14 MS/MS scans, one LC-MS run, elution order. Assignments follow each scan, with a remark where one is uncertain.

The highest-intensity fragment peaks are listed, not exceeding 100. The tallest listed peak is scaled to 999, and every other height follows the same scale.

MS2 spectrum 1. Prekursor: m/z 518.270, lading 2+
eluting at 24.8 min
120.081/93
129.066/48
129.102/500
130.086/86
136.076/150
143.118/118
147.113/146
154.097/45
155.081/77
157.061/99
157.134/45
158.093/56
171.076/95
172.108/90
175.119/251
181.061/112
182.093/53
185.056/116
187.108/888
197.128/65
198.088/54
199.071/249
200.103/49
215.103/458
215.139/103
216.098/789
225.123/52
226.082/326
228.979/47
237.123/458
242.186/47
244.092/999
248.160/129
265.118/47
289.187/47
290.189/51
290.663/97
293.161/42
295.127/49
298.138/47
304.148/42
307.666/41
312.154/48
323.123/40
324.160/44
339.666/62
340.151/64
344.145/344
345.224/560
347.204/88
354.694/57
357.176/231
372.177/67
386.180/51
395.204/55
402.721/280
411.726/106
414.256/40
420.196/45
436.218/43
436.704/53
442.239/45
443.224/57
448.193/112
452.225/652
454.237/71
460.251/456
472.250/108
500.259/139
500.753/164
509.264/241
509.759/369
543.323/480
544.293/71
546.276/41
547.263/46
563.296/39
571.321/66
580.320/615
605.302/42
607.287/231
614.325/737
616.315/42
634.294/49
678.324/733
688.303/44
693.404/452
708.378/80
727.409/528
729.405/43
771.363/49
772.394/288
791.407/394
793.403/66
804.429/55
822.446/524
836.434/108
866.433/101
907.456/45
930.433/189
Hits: {"QAGAHVSHTK": "probable"}
Molecular formula: C43H70N16O14
Intensity explained: 14%
Bonds covered: 7 of 9
Explained peaks: 129.102 [y1-18], 130.086 [y1-17], 147.113 [y1], 172.108 [a2], 182.093 [b2-18], 200.103 [b2], 248.160 [y2], 354.694 [y6(2+)], 386.180 [b8-17(2+)], 436.218 [b9-18(2+)], 436.704 [b9-17(2+)], 448.193 [b5-17], 454.237 [y9(2+)], 472.250 [y4], 509.264 [precursor-18(2+)], 509.759 [precursor-17(2+)], 546.276 [b6-18], 547.263 [b6-17], 571.321 [y5], 634.294 [b7-17], 708.378 [y6], 771.363 [b8-17], 836.434 [y8]

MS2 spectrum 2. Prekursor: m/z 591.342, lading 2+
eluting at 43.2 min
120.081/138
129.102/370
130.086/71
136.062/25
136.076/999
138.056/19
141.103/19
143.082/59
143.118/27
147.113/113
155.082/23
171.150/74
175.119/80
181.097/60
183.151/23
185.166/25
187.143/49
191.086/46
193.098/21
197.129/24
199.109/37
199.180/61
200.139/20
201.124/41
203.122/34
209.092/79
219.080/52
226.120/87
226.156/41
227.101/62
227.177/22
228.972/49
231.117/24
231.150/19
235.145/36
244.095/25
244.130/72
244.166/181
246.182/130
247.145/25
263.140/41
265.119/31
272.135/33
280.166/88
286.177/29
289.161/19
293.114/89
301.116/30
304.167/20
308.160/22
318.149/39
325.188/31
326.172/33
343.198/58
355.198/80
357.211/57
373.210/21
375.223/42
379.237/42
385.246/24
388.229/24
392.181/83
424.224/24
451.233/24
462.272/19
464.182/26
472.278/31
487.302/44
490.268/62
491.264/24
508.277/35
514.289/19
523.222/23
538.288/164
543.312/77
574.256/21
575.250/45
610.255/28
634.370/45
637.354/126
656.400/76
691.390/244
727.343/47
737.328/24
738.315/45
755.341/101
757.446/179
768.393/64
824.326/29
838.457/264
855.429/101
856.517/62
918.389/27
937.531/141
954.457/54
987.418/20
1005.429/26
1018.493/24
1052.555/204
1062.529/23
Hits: {"EPVVTIAVEPK": "confident"}
Molecular formula: C54H92N12O17
Intensity explained: 23%
Bonds covered: 9 of 10
Explained peaks: 129.102 [y1-18], 130.086 [y1-17], 147.113 [y1], 199.109 [a2], 209.092 [b2-18], 226.156 [y2-18], 227.101 [b2], 244.166 [y2], 308.160 [b3-18], 326.172 [b3], 355.198 [y3-18], 373.210 [y3], 472.278 [y4], 508.277 [b5-18], 543.312 [y5], 656.400 [y6], 757.446 [y7], 856.517 [y8]

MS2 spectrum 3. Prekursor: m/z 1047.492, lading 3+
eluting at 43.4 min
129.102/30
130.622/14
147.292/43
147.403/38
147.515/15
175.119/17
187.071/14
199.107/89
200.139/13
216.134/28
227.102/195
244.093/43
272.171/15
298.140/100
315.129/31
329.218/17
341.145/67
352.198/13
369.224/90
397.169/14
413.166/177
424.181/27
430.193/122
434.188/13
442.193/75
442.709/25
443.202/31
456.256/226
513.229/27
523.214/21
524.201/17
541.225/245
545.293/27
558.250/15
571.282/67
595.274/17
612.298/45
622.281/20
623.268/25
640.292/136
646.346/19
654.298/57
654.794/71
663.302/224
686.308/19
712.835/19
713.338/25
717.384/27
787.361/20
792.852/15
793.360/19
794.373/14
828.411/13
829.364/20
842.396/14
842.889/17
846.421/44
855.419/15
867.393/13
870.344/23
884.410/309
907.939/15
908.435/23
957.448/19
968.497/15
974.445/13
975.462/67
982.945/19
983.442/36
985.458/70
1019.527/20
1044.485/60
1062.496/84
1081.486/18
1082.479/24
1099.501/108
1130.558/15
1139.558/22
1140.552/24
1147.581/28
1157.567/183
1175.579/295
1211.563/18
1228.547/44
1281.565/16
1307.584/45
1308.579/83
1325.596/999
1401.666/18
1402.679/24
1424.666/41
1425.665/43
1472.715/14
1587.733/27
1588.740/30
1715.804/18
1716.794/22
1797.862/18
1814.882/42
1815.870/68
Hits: {"SKISE[+14.0157]SAEESIPEADQVPE[+14.0157]TTPTDDSPPR": "possible", "SKISESAE[+14.0157]ESIPEADQVPE[+14.0157]TTPTDDSPPR": "unlikely"}
Explained peaks, assuming the first: 175.119 [y1], 199.107 [b2-17], 216.134 [b2], 272.171 [y2], 298.140 [PEA internal], 315.129 [ADQ internal], 329.218 [b3], 352.198 [y3-17], 369.224 [y3], 397.169 [DSPP internal], 413.166 [PEAD internal], 442.709 [y8(2+)], 456.256 [y4], 541.225 [PEADQ internal], 571.282 [y5], 640.292 [PEADQV internal], 646.346 [b6], 686.308 [y6], 713.338 [y13(2+)], 717.384 [b7], 787.361 [y7], 794.373 [b15(2+)], 828.411 [b8-18], 846.421 [b8], 867.393 [y8-17], 884.410 [y8], 907.939 [b17(2+)], 908.435 [b17(2+) iso1], 957.448 [b9-18], 974.445 [y18-18(2+)], 975.462 [b9], 985.458 [y9], 1044.485 [b10-18], 1062.496 [b10], 1147.581 [a11], 1157.567 [b11-18], 1175.579 [b11], 1211.563 [y11-18], 1401.666 [b13], 1402.679 [b13 iso1], 1472.715 [b14], 1587.733 [b15], 1588.740 [b15 iso1], 1715.804 [b16], 1716.794 [b16 iso1], 1814.882 [b17]

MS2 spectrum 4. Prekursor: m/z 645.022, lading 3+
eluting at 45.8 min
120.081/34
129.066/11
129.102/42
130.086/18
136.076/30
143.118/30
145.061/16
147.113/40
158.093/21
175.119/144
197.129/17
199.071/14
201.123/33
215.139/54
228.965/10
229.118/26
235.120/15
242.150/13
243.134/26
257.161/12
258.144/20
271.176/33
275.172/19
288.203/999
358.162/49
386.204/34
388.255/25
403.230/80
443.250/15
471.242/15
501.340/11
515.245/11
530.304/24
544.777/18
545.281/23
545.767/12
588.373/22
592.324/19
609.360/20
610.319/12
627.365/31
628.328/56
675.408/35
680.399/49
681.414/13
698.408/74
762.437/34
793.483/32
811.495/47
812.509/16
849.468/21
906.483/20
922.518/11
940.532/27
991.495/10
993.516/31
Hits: {"EILK[+14.0157]EAIESGSSSSILQK": "likely", "EILKE[+14.0157]AIESGSSSSILQK": "unlikely"}
Explained peaks, assuming the first: 129.102 [y1-18], 130.086 [y1-17], 147.113 [y1], 215.139 [a2], 243.134 [b2], 257.161 [y2-18], 258.144 [y2-17], 275.172 [y2], 388.255 [y3], 501.340 [y4], 588.373 [y5], 609.360 [b5-18], 627.365 [b5], 675.408 [y6], 680.399 [b6-18], 698.408 [b6], 762.437 [y7], 793.483 [b7-18], 811.495 [b7], 849.468 [y8], 906.483 [y9], 922.518 [b8-18], 940.532 [b8], 993.516 [y10]

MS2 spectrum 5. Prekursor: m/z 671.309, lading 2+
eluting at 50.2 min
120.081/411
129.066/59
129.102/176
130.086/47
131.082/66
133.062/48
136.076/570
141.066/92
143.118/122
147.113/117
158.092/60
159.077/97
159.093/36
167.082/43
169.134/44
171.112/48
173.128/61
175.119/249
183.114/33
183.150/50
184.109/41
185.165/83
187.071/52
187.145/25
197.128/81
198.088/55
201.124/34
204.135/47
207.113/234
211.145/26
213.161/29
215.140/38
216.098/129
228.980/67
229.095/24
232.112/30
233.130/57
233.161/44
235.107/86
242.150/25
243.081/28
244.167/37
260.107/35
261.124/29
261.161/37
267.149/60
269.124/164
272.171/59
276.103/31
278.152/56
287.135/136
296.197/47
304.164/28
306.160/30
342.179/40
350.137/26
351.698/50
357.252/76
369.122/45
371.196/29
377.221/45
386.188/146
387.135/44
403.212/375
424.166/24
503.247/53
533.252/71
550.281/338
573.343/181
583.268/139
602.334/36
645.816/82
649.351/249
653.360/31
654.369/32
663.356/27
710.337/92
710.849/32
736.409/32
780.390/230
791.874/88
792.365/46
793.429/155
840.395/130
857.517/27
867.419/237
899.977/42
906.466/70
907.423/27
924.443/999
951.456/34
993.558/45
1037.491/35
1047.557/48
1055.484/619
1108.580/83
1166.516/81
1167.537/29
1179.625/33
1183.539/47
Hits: none found

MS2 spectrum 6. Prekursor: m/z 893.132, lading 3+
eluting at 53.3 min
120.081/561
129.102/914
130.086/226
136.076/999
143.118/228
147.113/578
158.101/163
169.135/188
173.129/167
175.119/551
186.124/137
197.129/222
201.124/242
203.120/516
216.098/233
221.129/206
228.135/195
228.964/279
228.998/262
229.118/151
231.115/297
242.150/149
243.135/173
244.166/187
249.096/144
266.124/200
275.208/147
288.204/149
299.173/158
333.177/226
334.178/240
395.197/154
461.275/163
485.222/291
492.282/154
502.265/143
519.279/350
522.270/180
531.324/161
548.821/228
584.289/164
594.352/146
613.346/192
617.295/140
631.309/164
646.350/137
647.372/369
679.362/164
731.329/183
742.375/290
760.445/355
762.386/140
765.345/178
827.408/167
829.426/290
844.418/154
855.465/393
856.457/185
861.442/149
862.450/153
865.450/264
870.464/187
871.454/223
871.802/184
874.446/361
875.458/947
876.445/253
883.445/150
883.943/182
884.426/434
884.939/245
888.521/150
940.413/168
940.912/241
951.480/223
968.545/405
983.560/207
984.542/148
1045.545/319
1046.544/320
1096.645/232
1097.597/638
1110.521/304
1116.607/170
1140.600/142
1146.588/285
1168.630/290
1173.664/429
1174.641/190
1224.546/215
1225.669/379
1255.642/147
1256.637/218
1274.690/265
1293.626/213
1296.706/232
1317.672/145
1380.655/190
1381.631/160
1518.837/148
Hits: {"KVIREEDLLEASM[+15.9949]TGDLQLSVADK via the M+1 peak": "probable"}
Molecular formula: C113H194N30O42S
Intensity explained: 22%
Bonds covered: 11 of 23
Explained peaks: 129.102 [y1-18], 130.086 [y1-17], 147.113 [y1], 333.177 [y3], 492.282 [b8(2+)], 519.279 [y5], 548.821 [b9(2+)], 613.346 [b10(2+)], 870.464 [b7], 983.560 [b8], 1045.545 [y10], 1046.544 [y10 iso1], 1096.645 [b9], 1146.588 [y11], 1225.669 [b10], 1256.637 [b23-18(2+)], 1293.626 [y12], 1296.706 [b11], 1380.655 [y13]

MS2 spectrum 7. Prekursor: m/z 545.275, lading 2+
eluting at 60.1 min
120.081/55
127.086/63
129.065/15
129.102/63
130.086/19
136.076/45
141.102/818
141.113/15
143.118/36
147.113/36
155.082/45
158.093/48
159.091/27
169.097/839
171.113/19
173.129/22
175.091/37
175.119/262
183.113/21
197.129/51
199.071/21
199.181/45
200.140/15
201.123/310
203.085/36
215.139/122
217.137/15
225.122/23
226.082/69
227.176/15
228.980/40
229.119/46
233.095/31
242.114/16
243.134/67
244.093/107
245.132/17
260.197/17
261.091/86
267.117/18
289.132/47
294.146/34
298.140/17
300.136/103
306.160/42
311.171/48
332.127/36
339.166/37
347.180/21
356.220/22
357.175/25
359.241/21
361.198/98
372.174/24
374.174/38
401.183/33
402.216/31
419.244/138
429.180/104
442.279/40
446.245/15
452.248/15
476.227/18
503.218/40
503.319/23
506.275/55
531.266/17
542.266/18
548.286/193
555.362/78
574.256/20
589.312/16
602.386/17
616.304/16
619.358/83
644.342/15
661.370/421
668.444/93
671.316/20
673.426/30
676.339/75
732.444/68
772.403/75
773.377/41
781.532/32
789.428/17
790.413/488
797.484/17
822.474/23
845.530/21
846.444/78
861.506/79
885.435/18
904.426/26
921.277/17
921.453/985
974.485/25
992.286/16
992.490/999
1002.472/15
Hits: {"PAMEIELMR": "confident"}
Molecular formula: C46H80N12O14S2
Intensity explained: 71%
Bonds covered: 8 of 8
Explained peaks: 141.102 [a2], 158.093 [y1-17], 169.097 [b2], 175.091 [AM-28 internal], 175.119 [y1], 203.085 [AM internal], 215.139 [EI-28 internal], 217.137 [LM-28 internal], 225.122 [EI-18 internal], 233.095 [ME-28 internal], 243.134 [EI internal], 245.132 [LM internal], 261.091 [ME internal], 289.132 [y2-17], 300.136 [b3], 306.160 [y2], 332.127 [AME internal], 356.220 [IEL internal], 372.174 [EIE internal], 374.174 [MEI internal], 401.183 [a4], 402.216 [y3-17], 419.244 [y3], 429.180 [b4], 503.218 [MEIE internal], 542.266 [b5], 548.286 [y4], 644.342 [y5-17], 661.370 [y5], 772.403 [y6-18], 790.413 [y6], 904.426 [y7-17], 921.453 [y7], 974.485 [y8-18], 992.490 [y8]

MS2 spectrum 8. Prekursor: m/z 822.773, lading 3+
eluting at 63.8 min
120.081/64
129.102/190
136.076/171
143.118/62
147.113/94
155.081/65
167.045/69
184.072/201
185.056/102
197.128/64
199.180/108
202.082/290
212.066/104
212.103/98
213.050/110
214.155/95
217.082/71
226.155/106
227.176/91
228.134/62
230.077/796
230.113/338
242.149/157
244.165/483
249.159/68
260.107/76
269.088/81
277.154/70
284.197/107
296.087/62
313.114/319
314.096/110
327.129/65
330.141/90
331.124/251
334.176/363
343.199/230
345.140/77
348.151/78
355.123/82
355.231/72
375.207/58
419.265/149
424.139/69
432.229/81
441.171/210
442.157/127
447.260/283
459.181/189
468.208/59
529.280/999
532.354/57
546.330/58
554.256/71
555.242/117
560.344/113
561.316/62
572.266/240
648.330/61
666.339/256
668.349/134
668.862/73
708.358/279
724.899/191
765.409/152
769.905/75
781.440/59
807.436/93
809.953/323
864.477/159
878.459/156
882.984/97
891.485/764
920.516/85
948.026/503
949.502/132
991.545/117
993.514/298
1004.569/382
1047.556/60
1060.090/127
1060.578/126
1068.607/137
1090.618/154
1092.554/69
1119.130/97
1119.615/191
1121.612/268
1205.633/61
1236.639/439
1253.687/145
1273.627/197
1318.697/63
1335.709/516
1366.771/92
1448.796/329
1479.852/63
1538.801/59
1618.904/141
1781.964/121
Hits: {"NDTQLIYGIIVDKEVVHPGMPK": "confident"}
Molecular formula: C111H180N28O33S
Intensity explained: 75%
Bonds covered: 20 of 21
Explained peaks: 129.102 [y1-18], 136.076 [immonium Y], 147.113 [y1], 155.081 [PG internal], 199.180 [LI-28 internal], 202.082 [a2], 212.066 [b2-18], 212.103 [TQ-18 internal], 213.050 [b2-17], 214.155 [QL-28 internal], 217.082 [DT internal], 226.155 [y2-18], 227.176 [LI internal], 230.077 [b2], 230.113 [TQ internal], 242.149 [QL internal], 244.165 [y2], 249.159 [IY-28 internal], 277.154 [IY internal], 284.197 [GII internal], 313.114 [b3-18], 314.096 [b3-17], 327.129 [DTQ-18 internal], 331.124 [b3], 334.176 [IYG internal], 343.199 [TQL internal], 345.140 [DTQ internal], 355.231 [QLI internal], 375.207 [y3], 432.229 [y4], 441.171 [b4-18], 442.157 [b4-17], 447.260 [LIYG internal], 459.181 [b4], 529.280 [y5], 554.256 [b5-18], 555.242 [b5-17], 561.316 [y10(2+)], 572.266 [b5], 666.339 [y6], 724.899 [y13(2+)], 765.409 [y7], 781.440 [y14(2+)], 809.953 [y15(2+)], 864.477 [y8], 891.485 [y16(2+)], 948.026 [y17(2+)], 993.514 [y9], 1004.569 [y18(2+)], 1060.090 [y19-17(2+)], 1068.607 [y19(2+)], 1119.130 [y20(2+)], 1121.612 [y10], 1236.639 [y11], 1335.709 [y12], 1448.796 [y13], 1618.904 [y15], 1781.964 [y16]

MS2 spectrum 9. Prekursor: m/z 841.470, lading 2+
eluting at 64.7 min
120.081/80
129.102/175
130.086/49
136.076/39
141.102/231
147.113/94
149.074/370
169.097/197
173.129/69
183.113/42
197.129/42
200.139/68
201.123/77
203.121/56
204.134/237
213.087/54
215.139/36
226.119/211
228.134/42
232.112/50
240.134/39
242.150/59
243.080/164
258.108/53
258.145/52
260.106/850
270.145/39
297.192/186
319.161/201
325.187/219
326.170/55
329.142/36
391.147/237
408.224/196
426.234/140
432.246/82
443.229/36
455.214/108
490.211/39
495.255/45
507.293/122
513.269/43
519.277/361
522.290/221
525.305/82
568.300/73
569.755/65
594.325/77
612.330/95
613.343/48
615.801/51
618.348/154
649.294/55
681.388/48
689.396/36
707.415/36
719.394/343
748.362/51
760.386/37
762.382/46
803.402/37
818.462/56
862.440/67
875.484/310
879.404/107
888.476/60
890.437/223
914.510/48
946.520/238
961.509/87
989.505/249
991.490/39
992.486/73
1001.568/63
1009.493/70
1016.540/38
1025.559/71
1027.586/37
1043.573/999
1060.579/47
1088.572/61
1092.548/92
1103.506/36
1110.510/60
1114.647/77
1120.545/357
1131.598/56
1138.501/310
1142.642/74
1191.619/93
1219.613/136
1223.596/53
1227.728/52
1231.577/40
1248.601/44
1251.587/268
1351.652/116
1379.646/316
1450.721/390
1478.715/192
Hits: {"DPLEILLKEENLQK": "probable"}
Molecular formula: C75H128N18O25
Intensity explained: 8%
Bonds covered: 8 of 13
Explained peaks: 129.102 [y1-18], 130.086 [y1-17], 147.113 [y1], 213.087 [b2], 258.145 [y2-17], 326.170 [b3], 455.214 [b4], 568.300 [b5], 681.388 [b6], 760.386 [y6], 888.476 [y7], 1001.568 [y8], 1114.647 [y9], 1227.728 [y10]

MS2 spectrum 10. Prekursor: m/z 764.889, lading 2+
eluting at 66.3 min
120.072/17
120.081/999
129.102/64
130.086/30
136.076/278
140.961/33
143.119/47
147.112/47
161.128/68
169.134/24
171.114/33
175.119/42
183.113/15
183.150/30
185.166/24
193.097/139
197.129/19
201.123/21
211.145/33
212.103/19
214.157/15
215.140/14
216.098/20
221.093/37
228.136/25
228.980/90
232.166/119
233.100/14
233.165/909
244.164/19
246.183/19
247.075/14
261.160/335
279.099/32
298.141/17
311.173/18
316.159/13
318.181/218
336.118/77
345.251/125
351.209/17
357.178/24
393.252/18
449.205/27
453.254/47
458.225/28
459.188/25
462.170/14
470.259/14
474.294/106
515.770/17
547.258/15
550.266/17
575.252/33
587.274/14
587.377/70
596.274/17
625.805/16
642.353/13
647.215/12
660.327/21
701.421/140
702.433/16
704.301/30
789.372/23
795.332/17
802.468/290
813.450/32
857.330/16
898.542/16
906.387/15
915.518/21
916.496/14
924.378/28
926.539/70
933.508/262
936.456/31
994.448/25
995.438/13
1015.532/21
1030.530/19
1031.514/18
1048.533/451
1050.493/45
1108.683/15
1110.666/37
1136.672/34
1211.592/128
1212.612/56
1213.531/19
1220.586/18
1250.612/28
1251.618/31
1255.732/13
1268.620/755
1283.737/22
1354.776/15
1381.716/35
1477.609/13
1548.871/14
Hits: no reliable match

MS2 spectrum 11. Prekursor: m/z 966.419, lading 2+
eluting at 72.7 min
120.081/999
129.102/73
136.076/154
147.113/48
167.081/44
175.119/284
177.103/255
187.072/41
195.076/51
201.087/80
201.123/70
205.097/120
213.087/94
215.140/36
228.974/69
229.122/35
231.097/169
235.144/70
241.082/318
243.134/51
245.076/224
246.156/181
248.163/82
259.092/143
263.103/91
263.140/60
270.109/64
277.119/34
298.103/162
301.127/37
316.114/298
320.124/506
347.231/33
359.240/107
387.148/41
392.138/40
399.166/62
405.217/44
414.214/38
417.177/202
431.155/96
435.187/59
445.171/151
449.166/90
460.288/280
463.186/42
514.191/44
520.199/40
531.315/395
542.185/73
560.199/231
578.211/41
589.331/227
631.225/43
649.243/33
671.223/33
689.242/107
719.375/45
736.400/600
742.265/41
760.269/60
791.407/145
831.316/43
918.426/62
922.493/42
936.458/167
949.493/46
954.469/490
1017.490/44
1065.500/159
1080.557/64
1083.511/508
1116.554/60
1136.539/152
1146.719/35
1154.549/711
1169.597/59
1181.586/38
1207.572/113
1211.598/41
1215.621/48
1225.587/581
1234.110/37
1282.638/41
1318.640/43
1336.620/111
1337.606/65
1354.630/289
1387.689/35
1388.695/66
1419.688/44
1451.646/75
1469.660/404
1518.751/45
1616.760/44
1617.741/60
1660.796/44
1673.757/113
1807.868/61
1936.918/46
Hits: {"EEGFDEAAEW[+31.9898]FETLAR": "probable"}
Molecular formula: C85H118N20O32
Intensity explained: 73%
Bonds covered: 14 of 15
Explained peaks: 120.081 [immonium F], 175.119 [y1], 177.103 [GF-28 internal], 187.072 [EG internal], 201.087 [EA internal], 205.097 [GF internal], 215.140 [TL internal], 231.097 [a2], 241.082 [b2-18], 245.076 [DE internal], 246.156 [y2], 259.092 [b2], 263.103 [FD internal], 277.119 [FE internal], 298.103 [b3-18], 316.114 [b3], 320.124 [GFD internal], 359.240 [y3], 435.187 [a4], 445.171 [b4-18], 449.166 [EGFD internal], 460.288 [y4], 463.186 [b4], 560.199 [b5-18], 578.211 [b5], 589.331 [y5], 689.242 [b6-18], 719.375 [y6-17], 736.400 [y6], 831.316 [b8-18], 936.458 [y7-18], 954.469 [y7], 1065.500 [y8-18], 1083.511 [y8], 1136.539 [y9-18], 1154.549 [y9], 1207.572 [y10-18], 1225.587 [y10], 1336.620 [y11-18], 1337.606 [y11-17], 1354.630 [y11], 1451.646 [y12-18], 1469.660 [y12], 1673.757 [y14]

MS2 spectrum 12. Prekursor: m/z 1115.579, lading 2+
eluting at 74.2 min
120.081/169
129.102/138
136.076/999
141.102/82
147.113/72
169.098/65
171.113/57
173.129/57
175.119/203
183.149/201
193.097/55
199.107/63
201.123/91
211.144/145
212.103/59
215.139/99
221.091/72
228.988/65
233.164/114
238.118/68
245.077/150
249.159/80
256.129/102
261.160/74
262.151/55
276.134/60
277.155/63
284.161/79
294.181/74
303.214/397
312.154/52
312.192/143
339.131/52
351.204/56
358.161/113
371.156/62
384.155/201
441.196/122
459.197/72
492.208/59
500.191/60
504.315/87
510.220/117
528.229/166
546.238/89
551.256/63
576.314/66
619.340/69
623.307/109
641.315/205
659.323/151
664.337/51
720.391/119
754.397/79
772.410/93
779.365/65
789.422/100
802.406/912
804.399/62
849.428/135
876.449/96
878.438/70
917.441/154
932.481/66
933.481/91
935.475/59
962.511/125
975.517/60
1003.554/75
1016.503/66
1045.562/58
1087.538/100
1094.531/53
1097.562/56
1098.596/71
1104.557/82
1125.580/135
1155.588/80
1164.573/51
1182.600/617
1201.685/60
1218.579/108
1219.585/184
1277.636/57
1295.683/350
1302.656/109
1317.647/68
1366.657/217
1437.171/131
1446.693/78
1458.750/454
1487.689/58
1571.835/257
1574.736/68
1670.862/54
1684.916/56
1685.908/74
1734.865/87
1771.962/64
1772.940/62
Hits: unknown

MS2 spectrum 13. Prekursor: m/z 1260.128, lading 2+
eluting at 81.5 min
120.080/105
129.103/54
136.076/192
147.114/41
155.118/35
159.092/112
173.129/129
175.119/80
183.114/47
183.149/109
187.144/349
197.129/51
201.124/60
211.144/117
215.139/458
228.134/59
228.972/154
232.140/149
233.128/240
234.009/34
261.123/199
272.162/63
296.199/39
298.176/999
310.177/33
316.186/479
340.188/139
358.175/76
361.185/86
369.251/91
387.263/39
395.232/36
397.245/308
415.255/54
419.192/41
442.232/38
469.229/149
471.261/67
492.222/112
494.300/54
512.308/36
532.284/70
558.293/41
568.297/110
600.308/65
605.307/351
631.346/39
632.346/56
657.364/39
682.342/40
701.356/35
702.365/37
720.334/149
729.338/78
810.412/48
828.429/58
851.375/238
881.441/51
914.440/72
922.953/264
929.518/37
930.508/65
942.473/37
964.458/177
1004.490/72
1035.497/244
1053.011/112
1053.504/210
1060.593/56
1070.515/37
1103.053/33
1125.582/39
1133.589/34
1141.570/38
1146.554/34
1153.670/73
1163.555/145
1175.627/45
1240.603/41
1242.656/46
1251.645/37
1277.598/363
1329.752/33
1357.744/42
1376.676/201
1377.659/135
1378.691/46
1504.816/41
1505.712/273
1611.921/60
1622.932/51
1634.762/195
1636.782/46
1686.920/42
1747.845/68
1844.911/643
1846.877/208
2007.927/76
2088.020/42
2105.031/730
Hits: no reliable match

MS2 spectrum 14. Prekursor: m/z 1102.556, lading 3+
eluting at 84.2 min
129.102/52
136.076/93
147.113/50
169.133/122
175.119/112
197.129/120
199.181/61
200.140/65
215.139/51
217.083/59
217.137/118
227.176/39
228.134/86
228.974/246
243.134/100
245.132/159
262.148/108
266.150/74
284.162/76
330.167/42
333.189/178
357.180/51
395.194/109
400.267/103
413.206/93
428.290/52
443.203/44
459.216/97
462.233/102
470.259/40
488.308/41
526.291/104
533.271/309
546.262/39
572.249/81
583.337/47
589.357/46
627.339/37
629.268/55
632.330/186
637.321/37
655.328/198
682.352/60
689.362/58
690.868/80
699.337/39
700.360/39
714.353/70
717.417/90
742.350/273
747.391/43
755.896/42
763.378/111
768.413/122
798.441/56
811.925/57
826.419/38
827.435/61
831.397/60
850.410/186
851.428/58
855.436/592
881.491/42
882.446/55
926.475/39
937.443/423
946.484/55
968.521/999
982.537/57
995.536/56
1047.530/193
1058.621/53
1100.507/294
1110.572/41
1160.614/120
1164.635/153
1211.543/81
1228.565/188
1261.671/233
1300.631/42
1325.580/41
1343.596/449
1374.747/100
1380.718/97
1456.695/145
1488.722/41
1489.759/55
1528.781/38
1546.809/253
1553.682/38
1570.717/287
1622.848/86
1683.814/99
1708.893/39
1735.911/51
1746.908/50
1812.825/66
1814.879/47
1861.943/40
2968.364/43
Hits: no reliable match

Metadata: Recorded for this sample: organism: Metallosphaera javensis; material: whole cells; treatment: none (host monoculture). Cleavage enzyme: trypsin. Spectra were acquired by HCD fragmentation; the instrument was Orbitrap Exploris 480.